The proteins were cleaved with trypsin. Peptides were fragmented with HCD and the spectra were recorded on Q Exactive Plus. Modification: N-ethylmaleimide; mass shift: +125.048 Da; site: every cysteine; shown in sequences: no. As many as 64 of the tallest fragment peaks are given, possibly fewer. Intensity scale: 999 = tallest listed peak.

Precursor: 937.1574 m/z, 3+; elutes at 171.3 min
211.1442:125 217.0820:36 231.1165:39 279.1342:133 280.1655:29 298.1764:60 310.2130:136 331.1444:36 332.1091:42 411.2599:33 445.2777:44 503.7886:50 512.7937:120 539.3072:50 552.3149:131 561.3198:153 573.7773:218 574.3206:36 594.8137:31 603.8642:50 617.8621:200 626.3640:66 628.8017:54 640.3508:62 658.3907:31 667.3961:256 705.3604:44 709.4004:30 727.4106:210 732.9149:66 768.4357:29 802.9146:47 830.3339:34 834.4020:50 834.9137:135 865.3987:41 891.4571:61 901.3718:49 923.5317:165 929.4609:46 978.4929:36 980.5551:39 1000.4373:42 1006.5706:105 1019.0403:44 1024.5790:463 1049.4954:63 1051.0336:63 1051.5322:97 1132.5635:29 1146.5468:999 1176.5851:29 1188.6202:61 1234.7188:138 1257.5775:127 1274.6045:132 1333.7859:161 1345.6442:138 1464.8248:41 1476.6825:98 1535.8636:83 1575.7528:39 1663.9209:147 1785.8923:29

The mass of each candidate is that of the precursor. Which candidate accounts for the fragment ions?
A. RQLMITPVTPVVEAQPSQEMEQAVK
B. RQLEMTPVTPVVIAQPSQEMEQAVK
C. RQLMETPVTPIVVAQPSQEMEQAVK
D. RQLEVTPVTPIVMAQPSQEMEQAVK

Option D, RQLEVTPVTPIVMAQPSQEMEQAVK.

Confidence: confident
Fragment assignments:
mz,ion
211.14,internal PI
231.12,internal VM
280.17,internal VTP-H2O
298.18,internal VTP
310.21,internal PIV
331.14,internal MAQ
411.26,internal VTPI
445.28,y4
503.79,b9-H2O^2
512.79,b9^2
552.31,b10-H2O^2
561.32,b10^2
573.78,y10^2
574.32,y5
617.86,b11^2
626.36,b5
628.80,y11-H2O^2
640.35,internal PIVMAQ
658.39,b12-H2O^2
667.40,b12^2
705.36,y6
709.40,b6-H2O
727.41,b6
732.91,b13^2
768.44,b14^2
834.40,y7
923.53,b8
1006.57,b9-H2O
1024.58,b9
1049.50,y9
1146.55,y10
1234.72,b11
1257.58,y11-NH3
1274.60,y11
1333.79,b12
1345.64,y12
1464.82,b13
1476.68,y13
1535.86,b14
1575.75,y14
1663.92,b15
1785.89,y16